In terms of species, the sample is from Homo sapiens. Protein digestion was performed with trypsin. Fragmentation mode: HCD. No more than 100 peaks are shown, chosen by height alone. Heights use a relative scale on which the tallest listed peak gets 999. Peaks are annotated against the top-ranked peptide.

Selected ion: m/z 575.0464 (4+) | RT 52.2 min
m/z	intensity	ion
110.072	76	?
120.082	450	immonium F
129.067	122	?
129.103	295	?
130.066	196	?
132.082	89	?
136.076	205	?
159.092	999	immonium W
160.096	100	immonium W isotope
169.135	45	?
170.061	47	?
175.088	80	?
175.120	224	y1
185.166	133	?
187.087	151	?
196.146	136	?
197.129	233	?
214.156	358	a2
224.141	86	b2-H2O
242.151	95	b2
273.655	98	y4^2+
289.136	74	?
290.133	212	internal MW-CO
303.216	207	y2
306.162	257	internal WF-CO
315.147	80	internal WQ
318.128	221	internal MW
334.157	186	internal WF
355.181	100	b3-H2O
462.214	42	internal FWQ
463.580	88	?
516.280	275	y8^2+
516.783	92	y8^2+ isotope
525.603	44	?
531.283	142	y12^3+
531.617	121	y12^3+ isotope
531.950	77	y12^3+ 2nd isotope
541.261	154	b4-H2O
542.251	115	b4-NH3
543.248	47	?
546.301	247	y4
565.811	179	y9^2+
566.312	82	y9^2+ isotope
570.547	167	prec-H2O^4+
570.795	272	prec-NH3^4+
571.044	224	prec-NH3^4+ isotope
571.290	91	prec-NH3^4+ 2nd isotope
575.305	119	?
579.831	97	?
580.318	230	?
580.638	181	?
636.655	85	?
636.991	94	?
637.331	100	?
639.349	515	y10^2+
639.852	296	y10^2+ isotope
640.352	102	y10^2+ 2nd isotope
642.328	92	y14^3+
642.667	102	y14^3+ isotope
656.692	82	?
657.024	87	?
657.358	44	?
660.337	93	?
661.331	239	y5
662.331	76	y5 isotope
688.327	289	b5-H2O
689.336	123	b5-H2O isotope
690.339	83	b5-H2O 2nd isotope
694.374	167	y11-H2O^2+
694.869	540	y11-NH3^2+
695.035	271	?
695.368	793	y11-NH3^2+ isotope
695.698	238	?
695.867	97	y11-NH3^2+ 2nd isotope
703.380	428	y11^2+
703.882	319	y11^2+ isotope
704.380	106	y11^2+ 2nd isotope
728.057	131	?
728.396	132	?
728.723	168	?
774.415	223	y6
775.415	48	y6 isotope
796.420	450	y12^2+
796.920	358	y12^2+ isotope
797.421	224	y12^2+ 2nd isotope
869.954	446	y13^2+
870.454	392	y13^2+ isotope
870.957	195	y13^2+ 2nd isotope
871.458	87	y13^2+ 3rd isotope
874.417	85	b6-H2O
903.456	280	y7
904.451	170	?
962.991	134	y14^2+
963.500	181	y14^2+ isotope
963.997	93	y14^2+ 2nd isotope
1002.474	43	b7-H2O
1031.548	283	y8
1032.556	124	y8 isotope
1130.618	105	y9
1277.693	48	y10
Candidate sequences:
1. QIMWFWQFVKEIDNEKR: 99%
Chemical formula: C108H157N27O27S
Precursor mass error: +4.4 ppm
Backbone bonds with an ion: 14 of 16
Species: Homo sapiens
Order not fixed by the main ion series: Q1-I2, N14-E15